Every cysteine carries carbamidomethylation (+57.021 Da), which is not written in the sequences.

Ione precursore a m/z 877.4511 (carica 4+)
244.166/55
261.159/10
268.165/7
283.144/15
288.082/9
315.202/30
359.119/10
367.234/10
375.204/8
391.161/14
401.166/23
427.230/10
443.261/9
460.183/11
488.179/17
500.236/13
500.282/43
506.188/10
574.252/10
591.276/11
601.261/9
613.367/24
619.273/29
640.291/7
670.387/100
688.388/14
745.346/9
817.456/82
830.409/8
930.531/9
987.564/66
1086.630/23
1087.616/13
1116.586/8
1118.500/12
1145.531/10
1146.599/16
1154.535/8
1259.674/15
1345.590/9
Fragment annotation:
- y_2, 244.166
- internal IF, 261.159
- internal GDD, 288.082
- y_3, 315.202
- internal AGDD, 359.119
- internal GIFG, 375.204
- b_4, 391.161
- internal GDDL, 401.166
- y_4, 443.261
- b_5-H2O, 488.179
- internal PSTDV, 500.236
- y_5, 500.282
- b_5, 506.188
- a_6, 591.276
- b_6-H2O, 601.261
- y_6, 613.367
- b_6, 619.273
- y_7, 670.387
- y_8, 817.456
- y_10, 987.564
- y_11, 1086.630
- b_11, 1118.500
- b_23-H2O(2+), 1145.531
- b_23(2+), 1154.535
- b_14-H2O, 1345.590
Candidate sequences:
1) FAGDDLPSTDVSASVAMADKLDTLVGIFGIGQAPK 0.90
Elemental formula: C155H248N38O52S | Calculated monoisotopic mass: 3505.7651 Da | Precursor mass error: +2.9 ppm | Explained intensity: 79% | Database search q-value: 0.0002 | Protein match: Glycine--tRNA ligase beta subunit (glyS, B6EGT3)

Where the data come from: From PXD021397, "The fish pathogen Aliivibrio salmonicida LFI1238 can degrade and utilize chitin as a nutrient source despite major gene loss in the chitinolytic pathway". Sample from Aliivibrio salmonicida LFI1238. Proteins were cut into peptides with trypsin. MS/MS on Q Exactive, fragmentation by HCD.